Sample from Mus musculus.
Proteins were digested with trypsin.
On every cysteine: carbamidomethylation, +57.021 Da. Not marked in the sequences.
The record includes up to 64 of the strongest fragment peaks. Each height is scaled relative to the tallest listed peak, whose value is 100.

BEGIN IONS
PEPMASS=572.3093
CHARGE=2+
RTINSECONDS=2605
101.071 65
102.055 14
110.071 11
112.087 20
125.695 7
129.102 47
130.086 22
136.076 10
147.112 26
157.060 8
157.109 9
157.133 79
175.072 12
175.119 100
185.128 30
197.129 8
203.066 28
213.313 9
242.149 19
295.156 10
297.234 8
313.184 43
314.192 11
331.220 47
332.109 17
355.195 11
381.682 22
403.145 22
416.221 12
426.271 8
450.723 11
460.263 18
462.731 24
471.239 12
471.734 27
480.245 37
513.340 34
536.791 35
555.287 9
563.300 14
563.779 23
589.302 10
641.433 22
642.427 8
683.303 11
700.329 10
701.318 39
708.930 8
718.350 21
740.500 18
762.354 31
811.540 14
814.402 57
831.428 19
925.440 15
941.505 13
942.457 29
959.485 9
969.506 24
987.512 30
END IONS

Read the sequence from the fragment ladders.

The precursor has m/z 572.3093 and charge 2+, which gives a neutral mass of 1142.604 Da.

Here is the y series, read from the C-terminus and starting from water plus a proton (19.018):
y1 175.119: +156.101 = R
y2 331.220: +156.101 = R
y3 460.263: +129.043 = E
y4 589.302: +129.039 = E
y5 718.350: +129.048 = E
y6 831.428: +113.078 = L/I
y7 959.485: +128.057 = Q
Delta mass, final y ion to intact peptide (MH+): 184.13 = tentatively A + L/I, order unknown

The b series goes from the N-terminus, and its starting value is a proton (1.007):
b2 185.128: +184.121 = tentatively A + L/I, order unknown
b3 313.184: +128.056 = Q
b4 426.271: +113.087 = L/I
b 969.506: +543.235 = an unassigned stretch
Difference between MH+ less water and the last b ion: 156.09 = R

So far the sequence reads {184.121}QLEEERR, with masses in place of the unread parts. Mass does not tell L from I, so L stands for either.

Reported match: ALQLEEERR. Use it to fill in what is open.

184.121: AL, 184.121 by calculation
Whole peptide: calculated 1142.604 Da, measured 1142.604.

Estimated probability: 0.99
Annotation: 101.071 = immonium Q | 102.055 = immonium E | 112.087 = immonium R-NH3 | 157.109 = y1-H2O | 157.133 = a2 | 175.119 = y1 | 185.128 = b2 | 242.149 = internal LQ | 295.156 = y4++ | 313.184 = b3 | 314.192 = y2-NH3 | 331.220 = y2 | 416.221 = y6++ | 426.271 = b4 | 460.263 = y3 | 471.239 = y7-H2O++ | 471.734 = y7-NH3++ | 480.245 = y7++ | 536.791 = y8++ | 563.300 = p-H2O++ | 589.302 = y4 | 700.329 = y5-H2O | 701.318 = y5-NH3 | 718.350 = y5 | 814.402 = y6-NH3 | 831.428 = y6 | 941.505 = a8 | 942.457 = y7-NH3 | 959.485 = y7 | 969.506 = b8
Further peaks fit a co-eluting peptide: SDEAVKPLGVK, charge 2, m/z 571.82; its peaks: 147.112 = y1 | 203.066 = b2 | 332.109 = b3 | 403.145 = b4 | 513.340 = y5 | 641.433 = y6 | 740.500 = y7 | 811.540 = y8